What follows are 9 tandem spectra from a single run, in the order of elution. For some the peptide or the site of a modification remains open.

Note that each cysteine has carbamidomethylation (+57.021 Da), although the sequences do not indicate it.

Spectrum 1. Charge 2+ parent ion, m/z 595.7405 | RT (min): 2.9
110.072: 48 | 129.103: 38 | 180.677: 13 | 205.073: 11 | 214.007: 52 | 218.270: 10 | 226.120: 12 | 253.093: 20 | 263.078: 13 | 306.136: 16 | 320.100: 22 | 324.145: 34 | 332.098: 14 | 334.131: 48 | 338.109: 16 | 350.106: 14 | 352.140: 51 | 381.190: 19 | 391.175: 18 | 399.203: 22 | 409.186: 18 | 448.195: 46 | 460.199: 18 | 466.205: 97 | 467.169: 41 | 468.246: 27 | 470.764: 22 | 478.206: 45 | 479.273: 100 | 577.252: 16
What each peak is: no assignments
Assignment: not identified

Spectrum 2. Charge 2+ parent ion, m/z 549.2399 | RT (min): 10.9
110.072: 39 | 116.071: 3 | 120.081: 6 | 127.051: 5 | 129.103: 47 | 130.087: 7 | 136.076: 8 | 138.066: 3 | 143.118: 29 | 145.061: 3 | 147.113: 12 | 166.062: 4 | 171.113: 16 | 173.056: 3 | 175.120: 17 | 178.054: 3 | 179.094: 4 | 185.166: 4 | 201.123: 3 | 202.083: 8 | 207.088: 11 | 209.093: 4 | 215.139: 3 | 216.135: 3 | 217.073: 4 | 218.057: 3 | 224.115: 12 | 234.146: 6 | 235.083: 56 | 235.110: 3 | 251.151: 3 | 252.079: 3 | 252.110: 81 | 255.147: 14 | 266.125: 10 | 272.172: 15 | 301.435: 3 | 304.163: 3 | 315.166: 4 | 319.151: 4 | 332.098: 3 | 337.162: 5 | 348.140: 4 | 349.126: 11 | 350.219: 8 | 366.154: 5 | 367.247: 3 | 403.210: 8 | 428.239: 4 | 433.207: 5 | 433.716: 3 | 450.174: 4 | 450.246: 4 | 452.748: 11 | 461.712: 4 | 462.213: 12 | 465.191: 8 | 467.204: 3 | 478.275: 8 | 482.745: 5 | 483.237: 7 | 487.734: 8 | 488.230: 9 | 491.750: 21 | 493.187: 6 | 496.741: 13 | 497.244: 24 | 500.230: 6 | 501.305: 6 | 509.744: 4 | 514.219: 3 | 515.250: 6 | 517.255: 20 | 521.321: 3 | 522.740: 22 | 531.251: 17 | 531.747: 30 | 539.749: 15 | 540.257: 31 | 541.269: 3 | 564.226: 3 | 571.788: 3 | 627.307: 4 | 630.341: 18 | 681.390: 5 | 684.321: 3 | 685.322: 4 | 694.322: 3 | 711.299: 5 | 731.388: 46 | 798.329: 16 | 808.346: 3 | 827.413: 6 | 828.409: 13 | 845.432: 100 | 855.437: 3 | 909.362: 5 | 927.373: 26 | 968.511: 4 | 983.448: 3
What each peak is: 175.120 is y1, 304.163 is y2, 433.207 is y3, 711.299 is y5, 798.329 is y6, 927.373 is y7, 171.113 is b2, 909.362 is y7-H2O, 143.118 is a2, 136.076 is imm(Y)
Assignment: AVESYDEER, 85%
Formula: C45H68N12O20; Protein's organism: Danio rerio
Probably co-isolated: NHNTINMPR (2+, m/z 548.77): 252.110 is b2, 272.172 is y2, 366.154 is b3, 467.204 is b4, 517.255 is y4, 630.341 is y5, 731.388 is y6, 845.432 is y7

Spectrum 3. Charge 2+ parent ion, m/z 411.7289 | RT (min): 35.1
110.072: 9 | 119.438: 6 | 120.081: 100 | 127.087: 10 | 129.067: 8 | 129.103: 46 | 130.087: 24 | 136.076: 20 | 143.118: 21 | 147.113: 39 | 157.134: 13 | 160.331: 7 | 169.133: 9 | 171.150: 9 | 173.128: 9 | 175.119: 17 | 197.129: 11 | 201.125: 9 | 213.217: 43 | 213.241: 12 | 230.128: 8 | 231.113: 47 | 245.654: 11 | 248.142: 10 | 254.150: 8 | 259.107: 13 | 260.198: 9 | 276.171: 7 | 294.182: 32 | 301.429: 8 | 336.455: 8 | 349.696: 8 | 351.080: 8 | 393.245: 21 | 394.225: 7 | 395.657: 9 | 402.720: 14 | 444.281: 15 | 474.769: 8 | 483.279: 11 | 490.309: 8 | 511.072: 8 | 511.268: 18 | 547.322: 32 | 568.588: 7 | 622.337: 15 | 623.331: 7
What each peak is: 147.113 is y1, 294.182 is y2, 393.245 is y3, 490.309 is y4, 245.654 is y4²⁺, 547.322 is y5, 129.103 is y1-H2O, 130.087 is y1-NH3, 276.171 is y2-H2O, 259.107 is b2-NH3, 511.268 is b5-H2O, 248.142 is a2, 402.720 is prec-H2O²⁺, 169.133 is internal PV-CO, 197.129 is internal PV, 254.150 is internal GPV, 120.081 is imm(F)
Assignment: QFGPVFK, 90%
Formula: C41H59N9O9; Protein's organism: Danio rerio

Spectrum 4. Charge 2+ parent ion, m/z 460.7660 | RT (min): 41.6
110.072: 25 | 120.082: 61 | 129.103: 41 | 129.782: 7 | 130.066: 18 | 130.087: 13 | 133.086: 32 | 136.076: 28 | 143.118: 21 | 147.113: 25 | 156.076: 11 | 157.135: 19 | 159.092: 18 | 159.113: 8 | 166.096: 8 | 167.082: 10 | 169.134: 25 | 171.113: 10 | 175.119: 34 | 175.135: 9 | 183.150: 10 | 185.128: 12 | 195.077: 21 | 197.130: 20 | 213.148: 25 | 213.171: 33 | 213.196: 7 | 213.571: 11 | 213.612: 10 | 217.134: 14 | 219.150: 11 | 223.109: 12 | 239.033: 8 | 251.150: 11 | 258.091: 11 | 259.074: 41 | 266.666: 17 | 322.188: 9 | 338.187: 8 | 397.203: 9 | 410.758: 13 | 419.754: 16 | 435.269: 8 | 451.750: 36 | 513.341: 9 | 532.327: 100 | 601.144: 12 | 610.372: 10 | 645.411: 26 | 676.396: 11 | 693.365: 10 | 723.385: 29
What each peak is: no assignments
Assignment: not identified

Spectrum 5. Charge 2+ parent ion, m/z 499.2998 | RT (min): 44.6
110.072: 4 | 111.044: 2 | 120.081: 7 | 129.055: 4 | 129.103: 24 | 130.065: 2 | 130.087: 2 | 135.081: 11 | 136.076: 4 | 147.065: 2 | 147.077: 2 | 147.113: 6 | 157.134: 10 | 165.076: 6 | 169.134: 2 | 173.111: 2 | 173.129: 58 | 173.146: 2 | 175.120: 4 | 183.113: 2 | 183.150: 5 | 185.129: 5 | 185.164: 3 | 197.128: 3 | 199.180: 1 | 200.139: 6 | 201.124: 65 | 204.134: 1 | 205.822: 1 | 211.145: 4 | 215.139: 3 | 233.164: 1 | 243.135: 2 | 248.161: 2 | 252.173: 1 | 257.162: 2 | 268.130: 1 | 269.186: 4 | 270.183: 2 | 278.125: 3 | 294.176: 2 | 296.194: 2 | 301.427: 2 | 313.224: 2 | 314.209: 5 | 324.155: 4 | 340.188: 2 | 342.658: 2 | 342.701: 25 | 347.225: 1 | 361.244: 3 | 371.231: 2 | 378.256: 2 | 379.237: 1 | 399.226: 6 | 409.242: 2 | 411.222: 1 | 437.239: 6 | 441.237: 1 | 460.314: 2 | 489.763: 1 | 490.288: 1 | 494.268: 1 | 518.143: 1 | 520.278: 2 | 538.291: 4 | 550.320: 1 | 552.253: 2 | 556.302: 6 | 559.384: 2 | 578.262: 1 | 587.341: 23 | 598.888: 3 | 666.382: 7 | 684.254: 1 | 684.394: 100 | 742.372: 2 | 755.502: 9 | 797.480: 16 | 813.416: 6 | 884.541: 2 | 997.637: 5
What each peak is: 147.113 is y1, 248.161 is y2, 361.244 is y3, 490.288 is y4, 587.341 is y5, 294.176 is y5²⁺, 684.394 is y6, 342.701 is y6²⁺, 797.480 is y7, 201.124 is b2, 314.209 is b3, 129.103 is y1-H2O, 130.087 is y1-NH3, 666.382 is y6-H2O, 183.113 is b2-H2O, 296.194 is b3-H2O, 173.129 is a2, 183.150 is internal LP-CO, 197.128 is internal IT-H2O, 211.145 is internal LP, 215.139 is internal IT, 243.135 is internal EI, 324.155 is internal PPE, 340.188 is internal PEI, 437.239 is internal LPPE, 441.237 is internal PEIT, 538.291 is internal PPEIT
Assignment: SLLPPEITK, 98%
Formula: C46H80N10O14; Protein's organism: Danio rerio

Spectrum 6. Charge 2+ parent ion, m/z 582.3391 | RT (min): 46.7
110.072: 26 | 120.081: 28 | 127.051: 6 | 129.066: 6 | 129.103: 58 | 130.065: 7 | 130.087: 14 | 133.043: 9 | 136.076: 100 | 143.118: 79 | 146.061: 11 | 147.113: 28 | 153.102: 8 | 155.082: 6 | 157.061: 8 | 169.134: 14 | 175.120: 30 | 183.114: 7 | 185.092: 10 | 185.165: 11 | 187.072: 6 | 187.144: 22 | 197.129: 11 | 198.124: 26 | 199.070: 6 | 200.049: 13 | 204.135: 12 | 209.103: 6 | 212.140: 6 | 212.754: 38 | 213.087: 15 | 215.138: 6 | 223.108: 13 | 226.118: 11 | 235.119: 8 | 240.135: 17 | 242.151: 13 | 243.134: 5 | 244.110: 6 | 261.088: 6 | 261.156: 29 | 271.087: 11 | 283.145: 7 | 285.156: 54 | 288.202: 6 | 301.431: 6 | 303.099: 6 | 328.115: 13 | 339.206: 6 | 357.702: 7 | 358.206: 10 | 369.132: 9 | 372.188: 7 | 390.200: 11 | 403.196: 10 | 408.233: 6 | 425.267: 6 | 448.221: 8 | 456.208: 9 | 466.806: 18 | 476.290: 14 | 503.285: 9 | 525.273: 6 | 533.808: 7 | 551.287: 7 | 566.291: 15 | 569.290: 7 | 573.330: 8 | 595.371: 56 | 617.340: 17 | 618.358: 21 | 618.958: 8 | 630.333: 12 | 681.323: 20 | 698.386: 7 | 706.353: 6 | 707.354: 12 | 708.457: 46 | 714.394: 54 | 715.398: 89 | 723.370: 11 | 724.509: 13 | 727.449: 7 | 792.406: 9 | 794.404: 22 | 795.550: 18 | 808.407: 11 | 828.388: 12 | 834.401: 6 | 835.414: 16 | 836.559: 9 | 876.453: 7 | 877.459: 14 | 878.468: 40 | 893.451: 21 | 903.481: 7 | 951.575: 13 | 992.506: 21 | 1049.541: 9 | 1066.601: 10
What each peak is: no assignments
Assignment: unidentified

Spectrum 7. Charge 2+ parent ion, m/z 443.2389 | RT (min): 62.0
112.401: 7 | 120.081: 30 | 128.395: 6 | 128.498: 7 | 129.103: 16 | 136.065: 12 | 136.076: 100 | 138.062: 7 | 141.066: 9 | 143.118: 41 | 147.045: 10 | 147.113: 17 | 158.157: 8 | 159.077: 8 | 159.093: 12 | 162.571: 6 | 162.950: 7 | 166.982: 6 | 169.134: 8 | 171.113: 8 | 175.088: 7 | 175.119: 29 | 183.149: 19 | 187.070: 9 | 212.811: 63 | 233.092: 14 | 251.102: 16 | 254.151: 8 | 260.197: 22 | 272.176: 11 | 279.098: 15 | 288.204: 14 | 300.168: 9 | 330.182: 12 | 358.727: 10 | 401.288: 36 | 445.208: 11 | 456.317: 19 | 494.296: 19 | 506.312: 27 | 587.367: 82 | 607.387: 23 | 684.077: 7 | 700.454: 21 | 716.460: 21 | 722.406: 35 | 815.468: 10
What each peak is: 147.113 is y1, 260.197 is y2, 494.296 is y4, 607.387 is y5, 722.406 is y6, 279.098 is b2, 129.103 is y1-H2O, 251.102 is a2, 120.081 is imm(F), 136.076 is imm(Y)
Assignment: YDLSFLK, 90%
Formula: C43H64N8O12; Protein's organism: Danio rerio

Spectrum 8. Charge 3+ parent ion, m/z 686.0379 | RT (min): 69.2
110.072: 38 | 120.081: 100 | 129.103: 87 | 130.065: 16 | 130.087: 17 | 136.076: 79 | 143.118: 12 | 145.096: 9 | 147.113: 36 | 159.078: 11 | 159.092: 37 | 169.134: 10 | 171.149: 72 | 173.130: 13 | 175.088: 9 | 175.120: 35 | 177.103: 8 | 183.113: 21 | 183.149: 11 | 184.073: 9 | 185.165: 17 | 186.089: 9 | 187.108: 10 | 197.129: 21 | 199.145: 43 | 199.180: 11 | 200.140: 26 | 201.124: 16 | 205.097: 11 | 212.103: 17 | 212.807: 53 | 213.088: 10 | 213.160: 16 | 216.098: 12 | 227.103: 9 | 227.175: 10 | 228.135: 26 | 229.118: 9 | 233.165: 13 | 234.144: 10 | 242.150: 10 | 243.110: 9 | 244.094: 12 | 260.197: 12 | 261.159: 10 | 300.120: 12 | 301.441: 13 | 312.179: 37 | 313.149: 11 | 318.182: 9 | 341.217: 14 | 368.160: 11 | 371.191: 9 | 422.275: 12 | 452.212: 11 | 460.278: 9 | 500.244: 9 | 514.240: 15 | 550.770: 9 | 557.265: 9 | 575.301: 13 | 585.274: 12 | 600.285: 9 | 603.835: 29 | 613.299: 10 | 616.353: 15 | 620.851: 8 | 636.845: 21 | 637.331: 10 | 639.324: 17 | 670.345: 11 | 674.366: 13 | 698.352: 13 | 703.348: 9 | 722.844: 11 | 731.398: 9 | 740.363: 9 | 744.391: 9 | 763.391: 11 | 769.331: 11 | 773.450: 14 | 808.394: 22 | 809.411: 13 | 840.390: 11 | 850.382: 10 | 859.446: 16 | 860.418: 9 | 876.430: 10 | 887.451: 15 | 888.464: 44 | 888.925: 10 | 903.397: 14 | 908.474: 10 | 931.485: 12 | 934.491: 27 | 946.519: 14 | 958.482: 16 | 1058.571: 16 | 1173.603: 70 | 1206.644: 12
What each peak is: no assignments
Assignment: not identified

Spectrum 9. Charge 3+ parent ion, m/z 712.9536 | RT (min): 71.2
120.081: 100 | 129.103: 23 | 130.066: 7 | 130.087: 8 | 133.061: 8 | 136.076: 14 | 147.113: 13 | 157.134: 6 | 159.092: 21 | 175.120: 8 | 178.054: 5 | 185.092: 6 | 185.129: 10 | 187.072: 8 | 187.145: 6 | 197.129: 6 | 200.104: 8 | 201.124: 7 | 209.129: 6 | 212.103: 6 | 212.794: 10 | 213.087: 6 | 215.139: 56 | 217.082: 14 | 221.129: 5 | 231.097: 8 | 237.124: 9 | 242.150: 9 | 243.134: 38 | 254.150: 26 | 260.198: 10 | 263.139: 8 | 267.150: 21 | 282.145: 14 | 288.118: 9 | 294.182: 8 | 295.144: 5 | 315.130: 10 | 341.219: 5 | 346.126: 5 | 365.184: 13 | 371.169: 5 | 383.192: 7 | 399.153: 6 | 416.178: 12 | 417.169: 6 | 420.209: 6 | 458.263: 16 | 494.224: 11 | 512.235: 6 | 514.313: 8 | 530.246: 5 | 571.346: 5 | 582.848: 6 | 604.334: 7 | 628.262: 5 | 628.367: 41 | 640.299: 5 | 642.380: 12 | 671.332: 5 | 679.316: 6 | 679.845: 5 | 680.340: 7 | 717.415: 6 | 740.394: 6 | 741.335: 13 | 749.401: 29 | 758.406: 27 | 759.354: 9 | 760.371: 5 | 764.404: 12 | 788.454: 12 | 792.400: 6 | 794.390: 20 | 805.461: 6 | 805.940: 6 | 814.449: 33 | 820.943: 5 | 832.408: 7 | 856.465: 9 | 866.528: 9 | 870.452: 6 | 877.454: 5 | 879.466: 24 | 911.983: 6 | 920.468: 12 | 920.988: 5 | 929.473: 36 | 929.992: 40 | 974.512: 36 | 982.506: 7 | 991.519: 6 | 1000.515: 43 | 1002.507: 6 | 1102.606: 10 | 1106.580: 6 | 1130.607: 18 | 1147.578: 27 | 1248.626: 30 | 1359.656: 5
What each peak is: no assignments
Assignment: not identified

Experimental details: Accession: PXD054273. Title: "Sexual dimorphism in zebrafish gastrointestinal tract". This one is from Danio rerio. Experimental condition: material: gastrointestinal tract. Protein cleavage by trypsin. For these measurements the instrument was Q Exactive HF and fragmentation was done by HCD.